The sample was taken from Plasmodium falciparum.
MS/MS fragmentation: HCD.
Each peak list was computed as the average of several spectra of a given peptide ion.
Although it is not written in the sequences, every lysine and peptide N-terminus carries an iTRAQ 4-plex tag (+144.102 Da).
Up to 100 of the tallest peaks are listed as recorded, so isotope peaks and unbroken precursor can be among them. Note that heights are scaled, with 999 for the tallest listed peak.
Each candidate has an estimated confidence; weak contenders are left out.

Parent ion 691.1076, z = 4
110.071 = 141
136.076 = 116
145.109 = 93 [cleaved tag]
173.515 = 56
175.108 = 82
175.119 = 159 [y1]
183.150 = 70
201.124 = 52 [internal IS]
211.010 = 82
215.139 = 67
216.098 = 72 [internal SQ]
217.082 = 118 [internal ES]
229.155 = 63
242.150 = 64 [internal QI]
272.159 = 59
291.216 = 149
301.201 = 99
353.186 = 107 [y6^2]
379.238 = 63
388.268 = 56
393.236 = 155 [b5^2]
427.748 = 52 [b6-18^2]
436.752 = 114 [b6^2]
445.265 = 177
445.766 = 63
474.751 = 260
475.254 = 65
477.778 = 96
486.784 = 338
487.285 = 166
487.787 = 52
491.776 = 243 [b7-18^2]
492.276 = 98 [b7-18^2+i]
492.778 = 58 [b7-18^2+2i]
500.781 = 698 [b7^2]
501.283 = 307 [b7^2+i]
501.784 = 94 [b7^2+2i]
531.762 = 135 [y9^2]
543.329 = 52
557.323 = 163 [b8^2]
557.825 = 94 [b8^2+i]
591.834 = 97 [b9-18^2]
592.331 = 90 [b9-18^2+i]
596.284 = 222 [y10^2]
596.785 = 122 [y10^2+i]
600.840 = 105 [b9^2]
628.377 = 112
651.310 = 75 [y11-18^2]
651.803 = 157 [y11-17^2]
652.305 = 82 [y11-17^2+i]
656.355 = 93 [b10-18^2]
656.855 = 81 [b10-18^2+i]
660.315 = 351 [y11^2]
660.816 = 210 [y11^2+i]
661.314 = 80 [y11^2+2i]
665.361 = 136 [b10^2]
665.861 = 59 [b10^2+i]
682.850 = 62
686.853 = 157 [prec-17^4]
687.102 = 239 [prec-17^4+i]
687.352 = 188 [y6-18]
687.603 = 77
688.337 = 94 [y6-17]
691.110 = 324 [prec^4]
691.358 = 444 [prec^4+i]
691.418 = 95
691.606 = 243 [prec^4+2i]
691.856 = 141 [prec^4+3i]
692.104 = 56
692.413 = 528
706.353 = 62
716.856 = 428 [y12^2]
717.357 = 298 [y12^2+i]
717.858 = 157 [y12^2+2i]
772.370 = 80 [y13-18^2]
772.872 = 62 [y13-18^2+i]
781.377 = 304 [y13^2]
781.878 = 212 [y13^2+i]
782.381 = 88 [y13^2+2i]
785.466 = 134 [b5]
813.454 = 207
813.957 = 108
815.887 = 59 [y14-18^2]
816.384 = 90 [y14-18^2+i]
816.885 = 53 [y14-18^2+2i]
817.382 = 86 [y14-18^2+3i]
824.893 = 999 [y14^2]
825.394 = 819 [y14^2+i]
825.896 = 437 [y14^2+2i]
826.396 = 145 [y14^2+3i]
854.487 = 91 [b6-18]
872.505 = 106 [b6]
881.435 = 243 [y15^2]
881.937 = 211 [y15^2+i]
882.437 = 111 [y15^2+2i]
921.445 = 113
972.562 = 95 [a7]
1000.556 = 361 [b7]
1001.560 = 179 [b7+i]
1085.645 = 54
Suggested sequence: IRELESQISELQEDLESERASR
Match probability: 0.99
Modifications: only the fixed ones
Monoisotopic mass: 2760.4012 Da
Explained intensity: 77%
Cleavages seen: 11 of 21